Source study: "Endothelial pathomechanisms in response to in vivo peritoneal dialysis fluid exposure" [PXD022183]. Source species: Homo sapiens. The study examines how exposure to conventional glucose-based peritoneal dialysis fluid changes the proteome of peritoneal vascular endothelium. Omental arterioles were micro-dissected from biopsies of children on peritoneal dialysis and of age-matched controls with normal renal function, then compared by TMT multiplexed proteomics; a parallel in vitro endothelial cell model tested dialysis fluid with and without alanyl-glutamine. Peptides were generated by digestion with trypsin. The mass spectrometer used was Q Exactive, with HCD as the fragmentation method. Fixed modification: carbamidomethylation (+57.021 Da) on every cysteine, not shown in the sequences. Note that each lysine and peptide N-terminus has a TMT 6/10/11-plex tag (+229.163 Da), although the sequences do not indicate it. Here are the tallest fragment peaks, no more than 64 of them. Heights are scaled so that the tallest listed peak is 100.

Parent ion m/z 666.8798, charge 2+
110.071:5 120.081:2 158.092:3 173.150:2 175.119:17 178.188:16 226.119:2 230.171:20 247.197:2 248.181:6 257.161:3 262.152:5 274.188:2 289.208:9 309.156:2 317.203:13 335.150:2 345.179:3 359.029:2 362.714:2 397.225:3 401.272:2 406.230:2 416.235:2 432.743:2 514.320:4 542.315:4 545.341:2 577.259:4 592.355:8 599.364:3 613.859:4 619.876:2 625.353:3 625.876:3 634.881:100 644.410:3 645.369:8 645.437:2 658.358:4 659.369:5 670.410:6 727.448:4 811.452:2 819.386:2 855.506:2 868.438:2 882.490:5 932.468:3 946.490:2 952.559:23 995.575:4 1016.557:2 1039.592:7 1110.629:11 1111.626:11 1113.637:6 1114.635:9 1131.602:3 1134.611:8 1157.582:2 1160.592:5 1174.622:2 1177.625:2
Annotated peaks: 175.119 -> y1 +R | 274.188 -> y2 +V | 545.341 -> y5 +SAI | 644.410 -> y6 +V | 1016.557 -> y9 +PQM[Oxidation] | 317.203 -> b1 +S | 542.315 -> b3 +PQ | 946.490 -> b7 | 158.092 -> y1-NH3 | 257.161 -> y2-NH3 | 727.448 -> y7-CH4SO | 855.506 -> y8-CH4SO | 952.559 -> y9-CH4SO | 625.353 -> b4-CH4SO | 811.452 -> b6-CH4SO | 882.490 -> b7-CH4SO | 995.575 -> b8-CH4SO | 289.208 -> a1 | 514.320 -> a3 | 634.881 -> p-CH4SO++ | 230.171 -> cleaved tag
Rank 1: SPQM[Oxidation]VSAIVR
Chance of being right: 0.99
Formula: C54[13C]4H102N15[15N]O17S
Mass error: +1.2 ppm
Explained intensity: 55%
From protein: Catenin beta-1 (CTNNB1, P35222)
Protein's organism: Homo sapiens
Measured neutral mass: 1331.745 Da
Order not fixed by the main ion series: P2-Q3, S6-A7